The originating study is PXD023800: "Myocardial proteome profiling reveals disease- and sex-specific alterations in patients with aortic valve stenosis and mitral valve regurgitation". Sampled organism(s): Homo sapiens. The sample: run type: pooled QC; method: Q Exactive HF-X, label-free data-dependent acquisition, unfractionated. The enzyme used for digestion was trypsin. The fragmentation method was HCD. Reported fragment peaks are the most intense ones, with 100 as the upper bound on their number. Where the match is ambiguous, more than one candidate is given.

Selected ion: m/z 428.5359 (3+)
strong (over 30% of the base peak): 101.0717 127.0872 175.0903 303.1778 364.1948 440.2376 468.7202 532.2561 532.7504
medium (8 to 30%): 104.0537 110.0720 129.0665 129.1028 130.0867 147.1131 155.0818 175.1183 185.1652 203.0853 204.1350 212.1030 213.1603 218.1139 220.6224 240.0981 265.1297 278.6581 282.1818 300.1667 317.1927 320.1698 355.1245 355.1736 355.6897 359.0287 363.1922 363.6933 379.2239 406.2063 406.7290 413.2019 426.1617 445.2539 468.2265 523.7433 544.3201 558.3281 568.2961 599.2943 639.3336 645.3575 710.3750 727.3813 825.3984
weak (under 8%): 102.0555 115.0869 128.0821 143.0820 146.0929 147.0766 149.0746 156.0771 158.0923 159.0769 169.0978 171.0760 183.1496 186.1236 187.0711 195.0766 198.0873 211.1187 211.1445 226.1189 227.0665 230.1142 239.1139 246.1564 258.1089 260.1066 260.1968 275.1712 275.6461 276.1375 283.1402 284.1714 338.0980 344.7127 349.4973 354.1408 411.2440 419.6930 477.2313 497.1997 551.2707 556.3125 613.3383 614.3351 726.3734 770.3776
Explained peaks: y1 +R 175.1183; y2 +A 246.1564; y3 +G 303.1778; y4 +H 440.2376; y4^2 220.6224; y5 +Q 568.2961; y6 +A 639.3336; y6^2 320.1698; y7 +A 710.3750; y7^2 355.6897; y8 +D 825.3984; y8^2 413.2019; y9^2 +Q 477.2313; b2 +AM 203.0853; y1-NH3 158.0923; y5-NH3 551.2707; y5-NH3^2 276.1375; y9-H2O^2 468.2265; y9-NH3^2 468.7202; y10-H2O^2 532.2561; y10-NH3^2 532.7504; a2 175.0903; internal DAA 258.1089; Imm-Q 101.0717; Imm-M 104.0537; Imm-H 110.0720
ID: AMQQDAAQHGAR
Est. probability: 0.99
Chemical formula: C50H82N20O18S
Explained intensity: 41%
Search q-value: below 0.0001
Organism: Homo sapiens
Order not shown by the fragments: A1-M2